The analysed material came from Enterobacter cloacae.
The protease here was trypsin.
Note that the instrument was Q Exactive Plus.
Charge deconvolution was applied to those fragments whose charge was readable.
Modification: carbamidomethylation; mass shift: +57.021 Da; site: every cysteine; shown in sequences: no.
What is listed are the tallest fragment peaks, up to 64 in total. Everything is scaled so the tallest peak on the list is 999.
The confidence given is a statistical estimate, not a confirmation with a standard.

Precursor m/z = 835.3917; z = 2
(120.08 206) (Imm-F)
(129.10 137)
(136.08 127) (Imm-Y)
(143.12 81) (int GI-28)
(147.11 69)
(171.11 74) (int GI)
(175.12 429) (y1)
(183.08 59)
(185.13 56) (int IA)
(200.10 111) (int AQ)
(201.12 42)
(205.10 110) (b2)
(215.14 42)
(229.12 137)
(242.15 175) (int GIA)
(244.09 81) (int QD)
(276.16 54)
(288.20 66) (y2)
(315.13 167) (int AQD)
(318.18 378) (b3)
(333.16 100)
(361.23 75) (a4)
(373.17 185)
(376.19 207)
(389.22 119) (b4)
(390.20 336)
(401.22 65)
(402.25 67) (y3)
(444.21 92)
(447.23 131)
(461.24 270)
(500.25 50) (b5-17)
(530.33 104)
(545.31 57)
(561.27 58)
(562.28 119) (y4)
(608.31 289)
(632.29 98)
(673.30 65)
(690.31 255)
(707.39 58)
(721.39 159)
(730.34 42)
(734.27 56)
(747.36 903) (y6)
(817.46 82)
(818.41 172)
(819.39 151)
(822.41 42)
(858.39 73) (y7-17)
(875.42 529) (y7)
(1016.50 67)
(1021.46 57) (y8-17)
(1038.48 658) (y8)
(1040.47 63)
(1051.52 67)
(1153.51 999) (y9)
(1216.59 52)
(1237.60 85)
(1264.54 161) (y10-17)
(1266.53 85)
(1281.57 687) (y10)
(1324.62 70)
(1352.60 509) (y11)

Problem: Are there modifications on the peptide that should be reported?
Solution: No modification to report.

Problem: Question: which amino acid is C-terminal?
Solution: Arginine (R).

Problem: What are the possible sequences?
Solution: FGIAQDYQGQCNLR
Confidence: 99%
Also possible: nothing close

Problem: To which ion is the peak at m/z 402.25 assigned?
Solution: It is y3 at m/z 402.25: the last 3 residues (NLR), charge 1+.

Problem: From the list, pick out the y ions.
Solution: y1, y2, y3, y4, y6, y7, y8, y9, y10 and y11.

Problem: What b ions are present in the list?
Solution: b2, b3 and b4.

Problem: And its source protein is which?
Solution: Glutamine--tRNA ligase (glnS, A0ABD0BRV9), residues 52 to 65; number of other genes with the same peptide: 1.